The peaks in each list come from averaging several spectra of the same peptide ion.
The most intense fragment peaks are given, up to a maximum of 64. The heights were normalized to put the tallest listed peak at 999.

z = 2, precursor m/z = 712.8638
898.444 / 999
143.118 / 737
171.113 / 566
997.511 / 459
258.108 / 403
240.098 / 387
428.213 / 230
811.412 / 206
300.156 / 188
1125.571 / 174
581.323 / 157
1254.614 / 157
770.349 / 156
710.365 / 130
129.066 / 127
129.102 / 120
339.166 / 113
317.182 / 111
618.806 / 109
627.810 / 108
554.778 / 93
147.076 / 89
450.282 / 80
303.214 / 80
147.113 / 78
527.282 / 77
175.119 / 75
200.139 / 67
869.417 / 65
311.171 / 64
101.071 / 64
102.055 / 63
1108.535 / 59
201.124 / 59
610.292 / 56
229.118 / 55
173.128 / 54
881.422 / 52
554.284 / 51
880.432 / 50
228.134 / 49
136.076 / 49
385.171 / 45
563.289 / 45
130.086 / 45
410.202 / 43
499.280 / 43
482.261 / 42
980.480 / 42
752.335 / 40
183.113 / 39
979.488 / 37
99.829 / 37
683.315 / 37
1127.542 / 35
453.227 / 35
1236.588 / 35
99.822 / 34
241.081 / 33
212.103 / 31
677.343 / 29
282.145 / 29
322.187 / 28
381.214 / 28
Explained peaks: 898.444 = y7, 143.118 = a2, 171.113 = b2, 997.511 = y8, 258.108 = int EQ, 240.098 = int EQ-H2O, 428.213 = b4, 811.412 = y6, 300.156 = b3, 1125.571 = y9, 581.323 = y4, 1254.614 = y10, 710.365 = y5, 129.102 = y1-H2O, 618.806 = y10-H2O(2+), 627.810 = y10(2+), 554.778 = y9-NH3(2+), 450.282 = y3, 303.214 = y2, 147.113 = y1, 527.282 = b5, 200.139 = int QV-CO, 101.071 = Imm-Q, 102.055 = Imm-E, 1108.535 = y9-NH3, 201.124 = int VE-CO, 229.118 = int VE, 881.422 = y7-NH3, 554.284 = y9-H2O(2+), 880.432 = y7-H2O, 228.134 = int QV, 563.289 = y9(2+), 130.086 = y1-NH3, 410.202 = b4-H2O, 499.280 = a5, 980.480 = y8-NH3, 677.343 = y11(2+), 282.145 = b3-H2O
Best hit: AVEQVSTEMFRK, 99%
PTMs: none | Matched intensity: 81% | Backbone bonds with an ion: 11 of 11 | Protein: Aconitate hydratase A (acnA, P25516) | Protein positions: 597-608 | Organism: Escherichia coli | Residues whose order the peaks leave open: none

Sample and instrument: The specimen is from Escherichia coli. Fragmented by HCD.